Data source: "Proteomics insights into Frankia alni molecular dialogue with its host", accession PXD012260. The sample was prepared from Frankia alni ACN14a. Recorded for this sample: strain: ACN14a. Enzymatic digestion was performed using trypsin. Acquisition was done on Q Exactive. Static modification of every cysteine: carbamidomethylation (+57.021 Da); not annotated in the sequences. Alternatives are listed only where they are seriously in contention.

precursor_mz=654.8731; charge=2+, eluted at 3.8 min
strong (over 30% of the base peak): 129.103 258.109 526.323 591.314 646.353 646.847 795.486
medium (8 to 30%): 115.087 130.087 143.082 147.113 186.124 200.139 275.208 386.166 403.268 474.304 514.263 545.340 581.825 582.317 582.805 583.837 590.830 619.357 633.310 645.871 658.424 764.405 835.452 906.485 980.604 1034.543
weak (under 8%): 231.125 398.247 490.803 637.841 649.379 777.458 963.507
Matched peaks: 115.09 = a2, 129.10 = y1-H2O, 130.09 = y1-NH3, 143.08 = b2, 147.11 = y1, 186.12 = int. GK, 200.14 = int. AK, 258.11 = b3, 275.21 = y2, 386.17 = b5, 398.25 = y8^2, 403.27 = y4, 474.30 = y5, 490.80 = y10^2, 514.26 = b6, 526.32 = y11^2, 545.34 = y6, 581.83 = b13^2, 583.84 = y12^2, 619.36 = y13^2, 633.31 = b7-H2O, 645.87 = p-H2O^2, 646.35 = p-NH3^2, 658.42 = y7, 764.41 = b8, 795.49 = y8, 835.45 = b9, 906.49 = b10, 963.51 = b11, 980.60 = y10, 1034.54 = b12
Assignment: AADAGKHLAAGAKK, 99%
Elemental formula: C56H97N19O17
Share of listed intensity explained: 79%
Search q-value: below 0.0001
Protein match: Glyceraldehyde-3-phosphate dehydrogenase A (gapA, Q0RH05)
Residues: 105-118
Precursor neutral mass: 1307.732 Da
Residues whose order the peaks leave open: none